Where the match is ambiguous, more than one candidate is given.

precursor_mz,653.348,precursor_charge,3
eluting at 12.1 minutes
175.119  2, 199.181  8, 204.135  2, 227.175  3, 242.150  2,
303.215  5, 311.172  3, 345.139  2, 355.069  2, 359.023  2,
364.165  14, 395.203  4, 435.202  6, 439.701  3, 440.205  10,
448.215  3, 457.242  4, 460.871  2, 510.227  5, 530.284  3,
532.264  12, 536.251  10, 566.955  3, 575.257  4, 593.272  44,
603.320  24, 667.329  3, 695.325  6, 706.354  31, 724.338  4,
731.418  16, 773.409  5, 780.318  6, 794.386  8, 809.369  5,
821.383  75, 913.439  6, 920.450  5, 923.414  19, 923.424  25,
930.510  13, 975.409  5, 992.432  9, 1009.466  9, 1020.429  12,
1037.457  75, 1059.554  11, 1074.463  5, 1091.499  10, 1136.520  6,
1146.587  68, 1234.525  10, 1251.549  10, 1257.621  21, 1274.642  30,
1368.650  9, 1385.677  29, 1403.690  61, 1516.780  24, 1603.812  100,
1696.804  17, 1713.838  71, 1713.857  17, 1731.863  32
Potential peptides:
#1 ILQSIEQSEQAKGNEKR, 0.99
Modifications: none
Chemical formula: C81H140N26O30
Calculated mass: 1957.0229 Da
Protein: 14-3-3-like protein (erb14, Q7X7A7)
Observed mass: 1957.022 Da
Residues the ladder does not order: Q10-A11, G13-E15
Ions assigned:
175.119  2 y(1), 199.181  8 a(2), 204.135  2 ?, 227.175  3 b(2), 242.150  2 int(LQ),
303.215  5 y(2), 311.172  3 ?, 345.139  2 int(EQS), 355.069  2 ?, 359.023  2 ?,
364.165  14 ?, 395.203  4 ?, 435.202  6 ?, 439.701  3 ?, 440.205  10 ?,
448.215  3 ?, 457.242  4 y(8)-NH3^2, 460.871  2 ?, 510.227  5 ?, 530.284  3 y(9)^2,
532.264  12 ?, 536.251  10 ?, 566.955  3 ?, 575.257  4 ?, 593.272  44 ?,
603.320  24 y(5), 667.329  3 ?, 695.325  6 ?, 706.354  31 ?, 724.338  4 ?,
731.418  16 y(6), 773.409  5 ?, 780.318  6 ?, 794.386  8 ?, 809.369  5 ?,
821.383  75 ?, 913.439  6 ?, 920.450  5 ?, 923.414  19 ?, 923.424  25 ?,
930.510  13 y(8), 975.409  5 ?, 992.432  9 ?, 1009.466  9 ?, 1020.429  12 ?,
1037.457  75 ?, 1059.554  11 y(9), 1074.463  5 ?, 1091.499  10 ?, 1136.520  6 ?,
1146.587  68 y(10), 1234.525  10 ?, 1251.549  10 ?, 1257.621  21 y(11)-NH3, 1274.642  30 y(11),
1368.650  9 ?, 1385.677  29 y(12)-H2O, 1403.690  61 y(12), 1516.780  24 y(13), 1603.812  100 y(14),
1696.804  17 ?, 1713.838  71 ?, 1713.857  17 y(15)-H2O, 1731.863  32 y(15)

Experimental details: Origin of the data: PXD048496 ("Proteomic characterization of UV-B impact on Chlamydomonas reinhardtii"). The sample was sourced from Chlamydomonas reinhardtii. Recorded for this sample: material: cells, membrane-enriched pellet; treatment: UV-B; time: 16 h; medium: High Salt Medium. Protein cleavage by trypsin. Recorded on Q Exactive HF.